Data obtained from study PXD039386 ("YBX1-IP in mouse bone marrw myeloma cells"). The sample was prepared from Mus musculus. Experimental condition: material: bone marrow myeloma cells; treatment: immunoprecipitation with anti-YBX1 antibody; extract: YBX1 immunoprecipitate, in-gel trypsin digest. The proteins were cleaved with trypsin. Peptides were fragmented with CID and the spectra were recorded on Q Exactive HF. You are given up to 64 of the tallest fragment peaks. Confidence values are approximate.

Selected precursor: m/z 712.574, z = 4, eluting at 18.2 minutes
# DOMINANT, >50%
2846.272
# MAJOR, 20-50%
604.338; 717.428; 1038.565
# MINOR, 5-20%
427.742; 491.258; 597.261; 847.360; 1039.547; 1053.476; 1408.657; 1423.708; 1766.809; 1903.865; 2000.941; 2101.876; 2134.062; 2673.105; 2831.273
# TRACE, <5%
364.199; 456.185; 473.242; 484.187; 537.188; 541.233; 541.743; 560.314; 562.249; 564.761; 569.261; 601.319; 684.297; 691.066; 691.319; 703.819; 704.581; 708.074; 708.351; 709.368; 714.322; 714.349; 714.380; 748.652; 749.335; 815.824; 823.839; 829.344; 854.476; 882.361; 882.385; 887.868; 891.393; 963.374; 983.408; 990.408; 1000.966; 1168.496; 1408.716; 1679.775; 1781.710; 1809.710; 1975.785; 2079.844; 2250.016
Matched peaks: y9 (1038.565), y6 (717.428), y5 (604.338), y16 (1766.809), y18 (2000.941), y17 (1903.865), b8 (847.360), y7^2 (427.742), b6 (597.261), y4 (491.258), precursor-H2O^4 (708.074), y15 (1679.775), b17 (1809.710), b11 (1168.496), b19-H2O (1975.785), y7 (854.476), b16^2 (823.839), b8-H2O (829.344), a17 (1781.710), b5 (484.187), a5 (456.185), b10^2 (541.233), y4-H2O (473.242), y13-NH3^2 (708.351), y18^2 (1000.966), y10^2 (601.319), b7 (684.297), b21^3 (748.652)
What it could be:
1) SSGDHLSYPHSSC(cam)GSSYPSHLLQSTR: secure
Modified residues: carbamidomethylation on C13; Monoisotopic mass: 2846.2678 Da; From protein: Keratin-associated protein (Krtap13-1, Q8K198); Protein positions: 14-39; Precursor neutral mass: 2846.267 Da; Order not shown by the fragments: S1-H5, S12-S16, P18-S19, Q23-R26